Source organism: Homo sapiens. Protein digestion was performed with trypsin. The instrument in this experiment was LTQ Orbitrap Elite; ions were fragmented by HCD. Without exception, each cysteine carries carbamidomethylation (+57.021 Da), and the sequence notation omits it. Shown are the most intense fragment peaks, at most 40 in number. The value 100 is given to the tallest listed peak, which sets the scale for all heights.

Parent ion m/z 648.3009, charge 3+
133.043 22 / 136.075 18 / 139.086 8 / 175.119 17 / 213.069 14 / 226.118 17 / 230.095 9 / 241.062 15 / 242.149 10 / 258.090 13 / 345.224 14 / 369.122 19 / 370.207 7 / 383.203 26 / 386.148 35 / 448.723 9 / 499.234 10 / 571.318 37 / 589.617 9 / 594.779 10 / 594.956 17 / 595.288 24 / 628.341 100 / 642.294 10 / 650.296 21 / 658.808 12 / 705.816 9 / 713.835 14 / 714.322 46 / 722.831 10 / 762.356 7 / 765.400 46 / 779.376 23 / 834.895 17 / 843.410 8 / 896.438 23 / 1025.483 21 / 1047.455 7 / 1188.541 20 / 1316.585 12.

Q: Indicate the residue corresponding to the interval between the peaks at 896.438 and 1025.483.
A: The observed gap, 129.045, agrees with the residue mass of glutamate (E), 129.043.

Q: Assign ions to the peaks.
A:
133.043: a1
136.075: imm(Y)
175.119: y1
226.118: int. PQ
230.095: a2
242.149: int. QL
258.090: b2
345.224: y3
369.122: b3-NH3
370.207: int. QLQ
383.203: y7^2
386.148: b3
448.723: y8^2
499.234: b4
571.318: y5
594.779: y10^2
594.956: y15^3
595.288: y15^3 isotope
628.341: y6
642.294: prec-H2O^3
650.296: y11-NH3^2
658.808: y11^2
713.835: y12-H2O^2
714.322: y12-NH3^2
722.831: y12^2
765.400: y7
779.376: y13^2
834.895: y14-NH3^2
843.410: y14^2
896.438: y8
1025.483: y9
1047.455: b8
1188.541: y10

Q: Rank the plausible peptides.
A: CPQLQQYEMHGPEGLR
How sure: near certain
Competing matches: n/a